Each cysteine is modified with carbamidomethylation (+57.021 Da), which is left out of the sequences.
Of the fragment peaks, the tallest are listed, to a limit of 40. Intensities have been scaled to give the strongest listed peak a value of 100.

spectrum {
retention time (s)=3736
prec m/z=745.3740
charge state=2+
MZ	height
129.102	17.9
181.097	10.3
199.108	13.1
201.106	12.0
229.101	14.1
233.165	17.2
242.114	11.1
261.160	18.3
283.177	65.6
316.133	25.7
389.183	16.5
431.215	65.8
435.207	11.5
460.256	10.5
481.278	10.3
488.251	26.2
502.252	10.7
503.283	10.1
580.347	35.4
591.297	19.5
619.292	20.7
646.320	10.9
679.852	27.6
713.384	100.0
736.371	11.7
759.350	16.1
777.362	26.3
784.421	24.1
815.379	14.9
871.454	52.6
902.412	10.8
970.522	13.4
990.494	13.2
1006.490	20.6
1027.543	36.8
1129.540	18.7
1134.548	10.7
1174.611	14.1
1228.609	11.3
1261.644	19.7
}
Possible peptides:
* MPSFGVSAPGKPTVD (firm)
Modified residues: none | Elemental formula: C66H104N16O21S | Calculated mass: 1488.7283 Da | Backbone bonds with an ion: 9 of 14 | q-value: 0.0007 | Protein: Protein AHNAK2 isoform X2 (Ahnak2, A0A9J7FZR3) | Taxon: Cricetulus griseus | Neutral mass: 1488.733 Da | Termini: one end was not made by the enzyme | Order taken from the database: P9-K11, P12-D15
Peak annotations: 181.097 -> int. PT-H2O, 199.108 -> int. PT, 201.106 -> a2, 229.101 -> b2, 283.177 -> int. PGK, 316.133 -> b3, 389.183 -> int. PSFG, 431.215 -> y4, 481.278 -> int. PGKPT, 488.251 -> int. PSFGV, 580.347 -> int. PGKPTV, 591.297 -> a6, 619.292 -> b6, 679.852 -> y14 2+, 713.384 -> y7, 736.371 -> parent-H2O 2+, 759.350 -> b8-H2O, 777.362 -> b8, 784.421 -> y8, 871.454 -> y9, 970.522 -> y10, 1027.543 -> y11, 1174.611 -> y12, 1261.644 -> y13

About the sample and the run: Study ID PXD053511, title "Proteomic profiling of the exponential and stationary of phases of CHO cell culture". The biological source of the sample is Cricetulus griseus. Conditions of this sample: strain: CHO-K1GS (non-antibody producing); material: cell pellet; medium: CD FortiCHO with 4 mM L-glutamine; treatment: cycloheximide before harvest; dose: 100 µg/ml for 5 min; time: 96 h (exponential phase). Protein cleavage by trypsin. The peptide ions were fragmented by HCD; the mass spectrometer was Orbitrap Eclipse.